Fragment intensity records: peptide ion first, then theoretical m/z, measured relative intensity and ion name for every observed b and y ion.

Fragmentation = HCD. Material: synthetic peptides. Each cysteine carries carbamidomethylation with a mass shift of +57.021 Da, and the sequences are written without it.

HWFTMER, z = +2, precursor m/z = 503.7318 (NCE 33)
175.1190 (int. 45) [y(1)]
304.1616 (int. 2) [y(2)]
324.1455 (int. 45) [b(2)]
435.2020 (int. 6) [y(3)]
435.2024 (int. 6) [y(6)++]
471.2139 (int. 3) [b(3)]
536.2497 (int. 17) [y(4)]
683.3181 (int. 98) [y(5)]
869.3975 (int. 100) [y(6)]

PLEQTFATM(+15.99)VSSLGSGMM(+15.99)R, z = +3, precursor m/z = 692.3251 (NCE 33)
175.1190 (int. 64) [y(1)]
211.1441 (int. 19) [b(2)]
227.1011 (int. 15) [y(3)++]
322.1544 (int. 8) [y(2)]
340.1867 (int. 23) [b(3)]
468.2453 (int. 16) [b(4)]
510.2163 (int. 11) [y(4)]
569.2930 (int. 18) [b(5)]
597.2484 (int. 16) [y(5)]
654.2698 (int. 100) [y(6)]
716.3614 (int. 19) [b(6)]
767.3539 (int. 26) [y(7)]
787.3985 (int. 19) [b(7)]
854.3859 (int. 28) [y(8)]
888.4462 (int. 11) [b(8)]
941.4179 (int. 41) [y(9)]
989.4576 (int. 14) [y(18)++]
1035.4816 (int. 16) [b(9)]
1040.4863 (int. 12) [y(10)]

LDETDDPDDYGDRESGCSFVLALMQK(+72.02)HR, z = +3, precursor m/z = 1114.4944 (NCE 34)
175.1190 (int. 64) [y(1)]
229.1183 (int. 62) [b(2)]
312.1779 (int. 16) [y(2)]
358.1609 (int. 22) [b(3)]
442.7422 (int. 5) [y(6)++]
459.2086 (int. 7) [b(4)]
478.2607 (int. 7) [y(7)++]
512.2939 (int. 19) [y(3)]
534.8028 (int. 5) [y(8)++]
574.2355 (int. 7) [b(5)]
584.3370 (int. 4) [y(9)++]
640.3525 (int. 35) [y(4)]
689.2625 (int. 16) [b(6)]
771.3930 (int. 55) [y(5)]
884.4771 (int. 73) [y(6)]
955.5142 (int. 100) [y(7)]
1068.5983 (int. 89) [y(8)]
1167.6666 (int. 37) [y(9)]
1314.7351 (int. 11) [y(10)]
1401.7671 (int. 10) [y(11)]

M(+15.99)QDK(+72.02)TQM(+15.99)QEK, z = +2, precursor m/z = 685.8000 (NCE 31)
147.1128 (int. 26) [y(1)]
276.1013 (int. 75) [b(2)]
276.1554 (int. 45) [y(2)]
391.1282 (int. 53) [b(3)]
404.2140 (int. 21) [y(3)]
490.7395 (int. 10) [y(7)++]
551.2494 (int. 35) [y(4)]
679.3079 (int. 17) [y(5)]
780.3557 (int. 100) [y(6)]
820.3505 (int. 10) [b(6)]
980.4717 (int. 40) [y(7)]
1095.4987 (int. 30) [y(8)]
1223.5573 (int. 13) [y(9)]

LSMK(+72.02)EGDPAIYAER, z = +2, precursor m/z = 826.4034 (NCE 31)
175.1190 (int. 14) [y(1)]
201.1234 (int. 9) [b(2)]
304.1616 (int. 6) [y(2)]
332.1638 (int. 16) [b(3)]
375.1987 (int. 11) [y(3)]
496.2458 (int. 1) [y(9)++]
532.2800 (int. 10) [b(4)]
538.2620 (int. 20) [y(4)]
651.3461 (int. 4) [y(5)]
660.8251 (int. 5) [y(11)++]
661.3225 (int. 6) [b(5)]
718.3440 (int. 1) [b(6)]
722.3832 (int. 3) [y(6)]
726.3454 (int. 1) [y(12)++]
739.3476 (int. 1) [b(13)++]
819.4359 (int. 100) [y(7)]
833.3710 (int. 3) [b(7)]
934.4629 (int. 8) [y(8)]
991.4843 (int. 48) [y(9)]
1001.4608 (int. 1) [b(9)]
1120.5270 (int. 53) [y(10)]
1320.6431 (int. 10) [y(11)]
1451.6835 (int. 2) [y(12)]
1538.7156 (int. 1) [y(13)]

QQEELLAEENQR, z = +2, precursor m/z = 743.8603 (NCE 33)
175.1190 (int. 12) [y(1)]
257.1244 (int. 9) [b(2)]
303.1775 (int. 6) [y(2)]
386.1670 (int. 4) [b(3)]
417.2205 (int. 16) [y(3)]
515.2096 (int. 3) [b(4)]
546.2631 (int. 21) [y(4)]
628.2937 (int. 2) [b(5)]
675.3057 (int. 35) [y(5)]
746.3428 (int. 100) [y(6)]
859.4268 (int. 78) [y(7)]
972.5109 (int. 40) [y(8)]
1101.5535 (int. 30) [y(9)]
1230.5961 (int. 49) [y(10)]
1358.6547 (int. 2) [y(11)]

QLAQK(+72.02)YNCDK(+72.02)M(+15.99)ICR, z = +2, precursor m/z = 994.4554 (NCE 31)
175.1190 (int. 76) [y(1)]
242.1499 (int. 84) [b(2)]
313.1870 (int. 100) [b(3)]
441.2456 (int. 40) [b(4)]
539.7529 (int. 1) [b(8)++]
641.3617 (int. 21) [b(5)]
774.3362 (int. 2) [y(10)++]
804.4250 (int. 7) [b(6)]
827.3842 (int. 8) [b(12)++]
910.4121 (int. 1) [y(6)]
918.4680 (int. 5) [b(7)]
1070.4427 (int. 3) [y(7)]
1184.4857 (int. 38) [y(8)]
1193.5255 (int. 2) [b(9)]
1540.6770 (int. 32) [b(11)]

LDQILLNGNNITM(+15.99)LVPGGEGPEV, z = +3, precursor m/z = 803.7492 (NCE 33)
118.0863 (int. 5) [y(1)]
229.1183 (int. 12) [b(2)]
247.1288 (int. 1) [y(2)]
344.1816 (int. 22) [y(3)]
357.1768 (int. 41) [b(3)]
401.2031 (int. 14) [y(4)]
470.2609 (int. 28) [b(4)]
530.2457 (int. 2) [y(5)]
583.3450 (int. 24) [b(5)]
587.2672 (int. 2) [y(6)]
644.2886 (int. 4) [y(7)]
696.4291 (int. 15) [b(6)]
741.3414 (int. 100) [y(8)]
810.4720 (int. 4) [b(7)]
840.4098 (int. 14) [y(9)]
981.5364 (int. 2) [b(9)]
1095.5793 (int. 11) [b(10)]
1208.6633 (int. 7) [b(11)]
1309.7111 (int. 6) [b(12)]